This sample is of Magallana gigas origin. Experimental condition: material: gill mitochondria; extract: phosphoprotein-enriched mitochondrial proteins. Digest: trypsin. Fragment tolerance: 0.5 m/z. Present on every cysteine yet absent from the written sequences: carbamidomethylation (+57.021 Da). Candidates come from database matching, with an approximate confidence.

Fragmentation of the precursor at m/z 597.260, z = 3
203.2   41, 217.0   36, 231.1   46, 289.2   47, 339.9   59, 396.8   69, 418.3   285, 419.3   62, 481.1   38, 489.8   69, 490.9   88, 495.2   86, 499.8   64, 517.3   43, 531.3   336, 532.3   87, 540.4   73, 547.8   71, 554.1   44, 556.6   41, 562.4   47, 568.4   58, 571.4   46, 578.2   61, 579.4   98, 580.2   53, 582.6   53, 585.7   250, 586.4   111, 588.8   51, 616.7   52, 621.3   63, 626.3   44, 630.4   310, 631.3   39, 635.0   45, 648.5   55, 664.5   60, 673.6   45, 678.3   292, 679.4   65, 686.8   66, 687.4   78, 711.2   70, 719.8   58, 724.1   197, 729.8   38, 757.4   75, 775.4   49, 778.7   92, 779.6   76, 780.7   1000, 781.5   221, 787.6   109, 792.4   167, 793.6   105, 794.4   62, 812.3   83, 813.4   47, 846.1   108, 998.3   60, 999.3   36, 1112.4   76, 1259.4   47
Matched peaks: y2 (289.2) | y3 (418.3) | y4 (531.3) | y5 (678.3) | y5^2+ (339.9) | y6 (792.4) | y6^2+ (396.8) | y7^2+ (489.8) | y8^2+ (540.4) | y10^2+ (648.5) | y12^2+ (787.6) | b4 (495.2) | b6 (711.2) | b7 (812.3) | b8 (998.3) | b8^2+ (499.8) | b9 (1112.4) | b10 (1259.4) | b10^2+ (630.4) | y6-NH3 (775.4) | b5-H2O (578.2) | b8-H2O^2+ (490.9) | b9-H2O^2+ (547.8) | b10-H2O^2+ (621.3) | y12-H2O^2+ or y12-NH3^2+ (778.7) | y3 iso1 (419.3) | y4 iso1 (532.3) | y5 iso1 (679.4) | y6 iso1 (793.6) | b7 iso1 (813.4) | b8 iso1 (999.3)
Plausible peptides:
  SEDYTDTWNFLENR [very high]
Modified residues: none; Theoretical neutral mass: 1788.7591 Da; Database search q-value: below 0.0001